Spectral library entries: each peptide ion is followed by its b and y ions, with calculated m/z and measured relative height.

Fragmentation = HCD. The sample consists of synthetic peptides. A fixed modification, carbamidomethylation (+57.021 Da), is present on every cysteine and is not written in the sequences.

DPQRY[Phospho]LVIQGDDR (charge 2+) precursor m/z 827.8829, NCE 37
#1 [770.3694,100] "y(12)++"
#2 [290.1459,61] "y(2)"
#3 [175.1190,33] "y(1)"
#4 [1250.5929,17] "b(10)"
#5 [703.3369,14] "y(6)"
#6 [590.2529,12] "y(5)"
#7 [462.1943,9] "y(4)"
#8 [802.4053,9] "y(7)"
#9 [1365.6199,8] "b(11)"
#10 [915.4894,6] "y(8)"
#11 [1158.5190,6] "y(9)"
#12 [657.8137,4] "y(10)++"
#13 [952.4288,3] "b(7)"
#14 [405.1729,2] "y(3)"
#15 [497.2467,2] "b(4)"
#16 [853.3604,2] "b(6)"
#17 [1065.5128,2] "b(8)"
#18 [213.0870,1] "b(2)"
#19 [476.7180,1] "b(7)++"
#20 [1193.5714,1] "b(9)"

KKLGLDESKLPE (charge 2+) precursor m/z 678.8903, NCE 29
#1 [245.1132,100] "y(2)"
#2 [1112.6674,31] "b(10)"
#3 [556.8373,11] "b(10)++"
#4 [999.5833,8] "b(9)"
#5 [358.1973,7] "y(3)"
#6 [605.3637,6] "b(11)++"
#7 [614.8428,5] "y(11)++"
#8 [257.1972,4] "b(2)"
#9 [370.2813,4] "b(3)"
#10 [500.2953,3] "b(9)++"
#11 [655.4138,3] "b(6)"
#12 [871.4883,3] "b(8)"
#13 [1100.5834,3] "y(10)"
#14 [148.0604,2] "y(1)"
#15 [540.3868,2] "b(5)"
#16 [784.4564,2] "b(7)"
#17 [987.4993,2] "y(9)"
#18 [702.3668,1] "y(6)"
#19 [817.3938,1] "y(7)"

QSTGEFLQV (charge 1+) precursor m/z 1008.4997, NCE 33
#1 [503.2096,100] "b(5)"
#2 [246.1448,83] "y(2)"
#3 [216.0979,78] "b(2)"
#4 [650.2780,74] "b(6)"
#5 [763.3621,43] "b(7)"
#6 [359.2289,30] "y(3)"

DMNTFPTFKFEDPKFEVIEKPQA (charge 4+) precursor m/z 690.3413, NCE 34
#1 [643.3611,100] "y(11)++"
#2 [315.1663,93] "y(3)"
#3 [247.0747,30] "b(2)"
#4 [685.3879,25] "y(6)"
#5 [572.3038,20] "y(5)"
#6 [443.2613,19] "y(4)"
#7 [717.3771,16] "y(18)+++"
#8 [784.4564,15] "y(7)"
#9 [1060.5674,15] "y(9)"
#10 [913.4989,12] "y(8)"
#11 [1075.5620,11] "y(18)++"
#12 [594.8348,10] "y(10)++"
#13 [361.1176,9] "b(3)"
#14 [218.1135,8] "y(2)"
#15 [462.1653,8] "b(4)"
#16 [766.4000,5] "y(19)+++"
#17 [838.0968,5] "y(21)+++"
#18 [838.9302,4] "y(14)++"
#19 [222.1343,3] "y(4)++"
#20 [343.1976,3] "y(6)++"
#21 [765.3959,3] "y(13)++"
#22 [902.9776,3] "y(15)++"
#23 [1285.7151,3] "y(11)"
#24 [976.5118,2] "y(16)++"
#25 [1027.0356,2] "y(17)++"
#26 [1229.5659,2] "b(10)"
#27 [700.8746,1] "y(12)++"

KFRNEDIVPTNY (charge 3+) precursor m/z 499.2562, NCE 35
#1 [182.0812,100] "y(1)"
#2 [501.7720,99] "b(8)++"
#3 [452.2378,79] "b(7)++"
#4 [395.6957,55] "b(6)++"
#5 [1002.5367,25] "b(8)"
#6 [903.4683,21] "b(7)"
#7 [790.3842,19] "b(6)"
#8 [296.1241,17] "y(2)"
#9 [550.2984,6] "b(9)++"
#10 [600.8222,4] "b(10)++"
#11 [338.1823,3] "b(5)++"
#12 [494.2245,3] "y(4)"
#13 [657.8437,2] "b(11)++"
#14 [675.3573,2] "b(5)"
#15 [432.2718,1] "b(3)"

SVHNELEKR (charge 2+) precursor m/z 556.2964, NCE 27
#1 [463.2462,100] "y(7)++"
#2 [788.4261,27] "y(6)"
#3 [303.2139,18] "y(2)"
#4 [324.1666,14] "b(3)"
#5 [175.1190,13] "y(1)"
#6 [809.3788,10] "b(7)"
#7 [925.4850,9] "y(7)"
#8 [674.3832,6] "y(5)"
#9 [545.3406,5] "y(4)"
#10 [567.2521,4] "b(5)"
#11 [937.4738,4] "b(8)"
#12 [187.1077,3] "b(2)"
#13 [432.2565,3] "y(3)"
#14 [438.2096,3] "b(4)"
#15 [512.7803,3] "y(8)++"
#16 [680.3362,3] "b(6)"
#17 [394.7167,2] "y(6)++"